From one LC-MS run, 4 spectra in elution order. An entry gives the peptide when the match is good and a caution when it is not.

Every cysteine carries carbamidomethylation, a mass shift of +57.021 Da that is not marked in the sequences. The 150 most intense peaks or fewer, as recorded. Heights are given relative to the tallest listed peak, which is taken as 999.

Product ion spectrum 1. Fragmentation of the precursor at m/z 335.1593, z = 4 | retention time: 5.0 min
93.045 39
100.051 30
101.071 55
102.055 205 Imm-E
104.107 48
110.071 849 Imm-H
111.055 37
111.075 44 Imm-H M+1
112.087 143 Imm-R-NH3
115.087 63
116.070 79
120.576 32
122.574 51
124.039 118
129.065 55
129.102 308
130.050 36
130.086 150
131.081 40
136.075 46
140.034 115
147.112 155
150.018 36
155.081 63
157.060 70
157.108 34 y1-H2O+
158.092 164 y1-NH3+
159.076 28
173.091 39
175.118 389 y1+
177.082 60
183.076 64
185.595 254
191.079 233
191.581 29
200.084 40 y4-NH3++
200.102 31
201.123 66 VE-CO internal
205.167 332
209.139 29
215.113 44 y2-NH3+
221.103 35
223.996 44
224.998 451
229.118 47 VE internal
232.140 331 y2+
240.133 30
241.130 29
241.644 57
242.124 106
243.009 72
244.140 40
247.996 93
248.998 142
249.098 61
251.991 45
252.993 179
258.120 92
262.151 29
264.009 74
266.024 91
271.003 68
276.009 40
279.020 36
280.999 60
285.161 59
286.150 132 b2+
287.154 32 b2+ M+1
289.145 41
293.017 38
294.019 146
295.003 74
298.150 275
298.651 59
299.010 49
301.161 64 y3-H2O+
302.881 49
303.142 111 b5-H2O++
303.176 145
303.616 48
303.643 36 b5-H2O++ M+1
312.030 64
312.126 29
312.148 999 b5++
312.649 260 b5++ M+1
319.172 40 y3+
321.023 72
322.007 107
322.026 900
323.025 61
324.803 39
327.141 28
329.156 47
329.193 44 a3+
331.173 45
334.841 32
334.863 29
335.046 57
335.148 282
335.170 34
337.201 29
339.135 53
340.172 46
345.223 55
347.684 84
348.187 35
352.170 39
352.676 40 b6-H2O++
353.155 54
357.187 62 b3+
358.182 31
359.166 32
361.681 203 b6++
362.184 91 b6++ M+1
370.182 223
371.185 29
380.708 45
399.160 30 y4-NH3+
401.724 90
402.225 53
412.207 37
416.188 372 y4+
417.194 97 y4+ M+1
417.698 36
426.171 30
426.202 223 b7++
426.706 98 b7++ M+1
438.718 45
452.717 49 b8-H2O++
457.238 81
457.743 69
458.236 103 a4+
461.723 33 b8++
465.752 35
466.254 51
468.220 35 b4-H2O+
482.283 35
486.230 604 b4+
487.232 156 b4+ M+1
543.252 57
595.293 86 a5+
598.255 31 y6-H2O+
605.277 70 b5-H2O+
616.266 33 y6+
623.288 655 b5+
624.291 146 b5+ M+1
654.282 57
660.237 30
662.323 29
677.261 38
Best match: REAEHVEAD[Dehydrated]SGR
Match probability: 60%
Other candidates: REAEHVEADS[Dehydrated]GR, 30%
Positional isomers that this scan does not fully resolve.

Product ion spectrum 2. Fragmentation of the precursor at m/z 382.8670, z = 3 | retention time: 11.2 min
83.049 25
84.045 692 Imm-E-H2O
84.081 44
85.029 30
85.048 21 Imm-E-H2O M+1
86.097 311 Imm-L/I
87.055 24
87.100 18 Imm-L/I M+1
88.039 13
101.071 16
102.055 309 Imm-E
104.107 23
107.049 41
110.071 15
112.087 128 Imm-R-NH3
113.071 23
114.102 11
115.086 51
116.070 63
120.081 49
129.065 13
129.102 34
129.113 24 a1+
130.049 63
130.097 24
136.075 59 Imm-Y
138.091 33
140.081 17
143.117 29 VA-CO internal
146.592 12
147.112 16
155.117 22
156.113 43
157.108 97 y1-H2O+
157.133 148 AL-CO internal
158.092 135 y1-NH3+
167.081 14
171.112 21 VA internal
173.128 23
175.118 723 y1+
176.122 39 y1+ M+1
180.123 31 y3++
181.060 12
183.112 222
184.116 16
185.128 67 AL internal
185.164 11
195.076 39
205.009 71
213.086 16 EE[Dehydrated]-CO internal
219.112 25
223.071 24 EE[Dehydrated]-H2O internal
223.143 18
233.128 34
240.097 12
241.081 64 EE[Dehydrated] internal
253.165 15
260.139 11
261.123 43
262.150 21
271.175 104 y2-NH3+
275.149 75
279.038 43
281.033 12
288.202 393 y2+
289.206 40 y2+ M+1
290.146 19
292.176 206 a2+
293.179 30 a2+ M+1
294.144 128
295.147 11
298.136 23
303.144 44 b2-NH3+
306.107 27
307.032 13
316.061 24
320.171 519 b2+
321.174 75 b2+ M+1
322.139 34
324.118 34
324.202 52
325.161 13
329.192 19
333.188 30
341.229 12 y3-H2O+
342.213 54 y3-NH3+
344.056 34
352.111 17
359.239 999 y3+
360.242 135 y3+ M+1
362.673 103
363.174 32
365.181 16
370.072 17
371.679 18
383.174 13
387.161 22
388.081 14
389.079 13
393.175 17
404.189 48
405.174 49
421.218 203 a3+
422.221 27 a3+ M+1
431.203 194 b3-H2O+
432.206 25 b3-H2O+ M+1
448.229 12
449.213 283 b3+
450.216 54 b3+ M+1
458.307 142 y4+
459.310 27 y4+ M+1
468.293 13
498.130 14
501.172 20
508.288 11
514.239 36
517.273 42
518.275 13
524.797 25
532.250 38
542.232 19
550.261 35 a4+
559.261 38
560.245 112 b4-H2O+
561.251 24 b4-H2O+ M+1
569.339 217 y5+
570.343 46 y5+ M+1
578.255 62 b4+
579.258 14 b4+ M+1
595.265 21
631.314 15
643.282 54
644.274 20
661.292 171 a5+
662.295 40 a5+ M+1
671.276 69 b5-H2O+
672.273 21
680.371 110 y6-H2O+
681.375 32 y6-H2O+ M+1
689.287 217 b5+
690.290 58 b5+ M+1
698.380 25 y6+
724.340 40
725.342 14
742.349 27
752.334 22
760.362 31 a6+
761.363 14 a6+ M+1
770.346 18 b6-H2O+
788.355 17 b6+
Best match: RYEEE[Dehydrated]VALR
Match probability: 75%
Other candidates: RYEE[Dehydrated]EVALR, 15%
Positional isomers that this scan does not fully resolve.

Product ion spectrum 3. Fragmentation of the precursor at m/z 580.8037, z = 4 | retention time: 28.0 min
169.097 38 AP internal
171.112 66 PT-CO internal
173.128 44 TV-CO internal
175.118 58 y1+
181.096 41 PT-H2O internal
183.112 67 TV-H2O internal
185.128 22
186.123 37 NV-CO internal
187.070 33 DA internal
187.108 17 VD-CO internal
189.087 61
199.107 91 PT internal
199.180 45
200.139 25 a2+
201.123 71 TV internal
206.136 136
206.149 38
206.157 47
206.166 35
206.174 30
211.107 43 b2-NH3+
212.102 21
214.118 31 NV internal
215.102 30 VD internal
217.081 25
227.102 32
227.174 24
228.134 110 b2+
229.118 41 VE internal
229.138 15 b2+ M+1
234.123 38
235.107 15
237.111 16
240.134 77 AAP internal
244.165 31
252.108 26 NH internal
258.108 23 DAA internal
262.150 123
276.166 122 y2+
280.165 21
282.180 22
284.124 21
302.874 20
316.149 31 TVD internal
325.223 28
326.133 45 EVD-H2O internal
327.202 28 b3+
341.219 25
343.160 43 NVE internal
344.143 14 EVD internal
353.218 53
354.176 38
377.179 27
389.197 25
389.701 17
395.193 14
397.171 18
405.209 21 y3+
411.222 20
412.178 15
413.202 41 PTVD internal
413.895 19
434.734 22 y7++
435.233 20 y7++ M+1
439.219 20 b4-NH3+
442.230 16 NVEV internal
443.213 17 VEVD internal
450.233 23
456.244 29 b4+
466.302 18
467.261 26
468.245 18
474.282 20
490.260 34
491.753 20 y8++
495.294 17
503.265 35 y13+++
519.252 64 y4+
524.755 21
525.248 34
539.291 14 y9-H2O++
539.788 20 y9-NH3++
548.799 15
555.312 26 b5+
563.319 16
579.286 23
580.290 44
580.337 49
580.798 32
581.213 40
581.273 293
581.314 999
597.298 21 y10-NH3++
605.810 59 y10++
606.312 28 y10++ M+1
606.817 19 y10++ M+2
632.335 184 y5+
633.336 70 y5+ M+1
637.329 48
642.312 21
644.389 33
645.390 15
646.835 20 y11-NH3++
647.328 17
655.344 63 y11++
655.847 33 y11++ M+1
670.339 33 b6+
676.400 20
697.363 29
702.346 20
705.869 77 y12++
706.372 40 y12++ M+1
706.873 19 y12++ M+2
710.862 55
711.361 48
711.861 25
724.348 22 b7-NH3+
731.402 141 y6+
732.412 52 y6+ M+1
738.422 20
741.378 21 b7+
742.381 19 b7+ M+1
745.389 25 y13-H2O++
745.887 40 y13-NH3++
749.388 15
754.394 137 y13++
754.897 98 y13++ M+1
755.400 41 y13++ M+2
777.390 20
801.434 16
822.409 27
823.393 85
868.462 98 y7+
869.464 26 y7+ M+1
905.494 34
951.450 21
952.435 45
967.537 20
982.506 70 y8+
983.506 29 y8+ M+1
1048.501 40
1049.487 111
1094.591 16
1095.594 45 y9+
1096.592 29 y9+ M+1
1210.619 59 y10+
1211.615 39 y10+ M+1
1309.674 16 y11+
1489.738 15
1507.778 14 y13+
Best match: LNVEVDAAPTVDLNHVLNETR picked at isotope +1
Match probability: 99%
Mods: none
Elemental formula: C99H163N29O35

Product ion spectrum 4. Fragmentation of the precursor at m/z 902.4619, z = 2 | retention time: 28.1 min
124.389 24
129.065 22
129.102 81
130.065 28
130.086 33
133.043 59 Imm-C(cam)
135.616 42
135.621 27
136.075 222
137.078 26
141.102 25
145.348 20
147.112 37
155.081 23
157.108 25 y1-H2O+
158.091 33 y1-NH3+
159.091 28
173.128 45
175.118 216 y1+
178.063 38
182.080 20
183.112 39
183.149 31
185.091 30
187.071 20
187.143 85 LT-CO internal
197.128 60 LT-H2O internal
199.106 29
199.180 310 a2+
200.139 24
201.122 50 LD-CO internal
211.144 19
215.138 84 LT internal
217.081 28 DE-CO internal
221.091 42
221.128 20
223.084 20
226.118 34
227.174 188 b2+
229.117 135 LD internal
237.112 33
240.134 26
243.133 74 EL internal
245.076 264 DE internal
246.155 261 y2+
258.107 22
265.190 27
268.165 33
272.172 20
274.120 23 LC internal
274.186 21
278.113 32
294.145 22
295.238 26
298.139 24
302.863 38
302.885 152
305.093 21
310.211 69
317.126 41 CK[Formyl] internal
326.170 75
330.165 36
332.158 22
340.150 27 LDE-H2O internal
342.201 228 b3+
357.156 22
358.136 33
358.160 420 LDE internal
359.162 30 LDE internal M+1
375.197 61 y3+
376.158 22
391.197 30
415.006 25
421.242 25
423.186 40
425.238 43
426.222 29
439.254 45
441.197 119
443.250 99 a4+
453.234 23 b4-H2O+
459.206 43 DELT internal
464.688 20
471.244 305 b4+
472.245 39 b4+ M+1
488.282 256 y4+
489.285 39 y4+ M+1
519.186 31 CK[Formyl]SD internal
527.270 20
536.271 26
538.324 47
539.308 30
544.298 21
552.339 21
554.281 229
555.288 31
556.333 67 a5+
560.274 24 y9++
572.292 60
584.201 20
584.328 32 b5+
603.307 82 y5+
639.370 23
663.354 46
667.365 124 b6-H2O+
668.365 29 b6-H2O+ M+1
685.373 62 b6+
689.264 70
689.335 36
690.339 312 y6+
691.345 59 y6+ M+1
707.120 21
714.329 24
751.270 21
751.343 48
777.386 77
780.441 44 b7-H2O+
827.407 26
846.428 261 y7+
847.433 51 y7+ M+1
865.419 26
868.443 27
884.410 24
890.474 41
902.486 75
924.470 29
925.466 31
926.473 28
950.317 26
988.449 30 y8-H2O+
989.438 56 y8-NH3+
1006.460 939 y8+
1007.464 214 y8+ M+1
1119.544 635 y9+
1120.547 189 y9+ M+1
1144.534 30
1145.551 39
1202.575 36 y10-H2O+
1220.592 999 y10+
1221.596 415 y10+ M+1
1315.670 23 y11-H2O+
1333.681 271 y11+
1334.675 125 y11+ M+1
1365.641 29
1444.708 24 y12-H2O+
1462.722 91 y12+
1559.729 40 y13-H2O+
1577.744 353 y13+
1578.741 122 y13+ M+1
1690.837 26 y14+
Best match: ILDELTLCK[Formyl]SDLEAR
Match probability: 90%
Mods: formylation on K9
Elemental formula: C76H130N20O28S

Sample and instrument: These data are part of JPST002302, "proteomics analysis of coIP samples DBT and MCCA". Sample species: Mus musculus. The digestion used trypsin. Fragmentation by HCD; spectra measured on Q Exactive.